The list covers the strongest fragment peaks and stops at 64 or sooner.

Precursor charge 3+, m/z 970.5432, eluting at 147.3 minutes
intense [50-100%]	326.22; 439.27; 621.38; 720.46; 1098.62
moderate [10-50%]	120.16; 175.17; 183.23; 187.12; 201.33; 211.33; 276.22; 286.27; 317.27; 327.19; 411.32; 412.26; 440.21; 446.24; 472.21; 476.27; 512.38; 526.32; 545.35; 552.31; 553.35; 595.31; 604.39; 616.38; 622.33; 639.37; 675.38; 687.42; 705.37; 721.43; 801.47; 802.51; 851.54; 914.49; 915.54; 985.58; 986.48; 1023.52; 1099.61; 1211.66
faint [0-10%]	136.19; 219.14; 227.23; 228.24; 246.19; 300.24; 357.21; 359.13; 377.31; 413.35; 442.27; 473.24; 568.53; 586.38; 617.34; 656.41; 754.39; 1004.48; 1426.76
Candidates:
1. INDIIGLIDGIAFQTNILALNAAVEAAR | high, 99%
Intensity explained: 57%
Bond coverage: 14 of 27
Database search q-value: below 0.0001
Precursor neutral mass: 2908.608 Da
Order taken from the database: I1-A12, F13-Q14, T15-N16
Peaks accounted for: imm F (120.16), y1 (175.17), y2 (246.19), y3-NH3 (300.24), y3 (317.27), b3-NH3 (326.22), b4-NH3 (439.27), b4-NH3 M+1 (440.21), y4 (446.24), y5 (545.35), b5-NH3 (552.31), b5-NH3 M+1 (553.35), y6 (616.38), y6 M+1 (617.34), y7 (687.42), y8 (801.47), y8 M+1 (802.51), y16 2+ (851.54), y9 (914.49), y9 M+1 (915.54), y10 (985.58), y10 M+1 (986.48), y11 (1098.62), y11 M+1 (1099.61), y12 (1211.66), y14 (1426.76)

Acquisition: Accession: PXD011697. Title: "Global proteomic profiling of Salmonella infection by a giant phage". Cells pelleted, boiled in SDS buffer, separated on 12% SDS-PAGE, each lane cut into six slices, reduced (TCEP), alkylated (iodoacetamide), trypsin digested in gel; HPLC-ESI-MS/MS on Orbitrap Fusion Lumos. Recorded for this sample: organism: Salmonella enterica serovar Typhimurium; material: cells; medium: M9CA medium with glucose. Proteins were subjected to digestion with trypsin. Measurements were performed with Orbitrap Fusion Lumos as the instrument. MS2 resolution: low (0.5 m/z tolerance).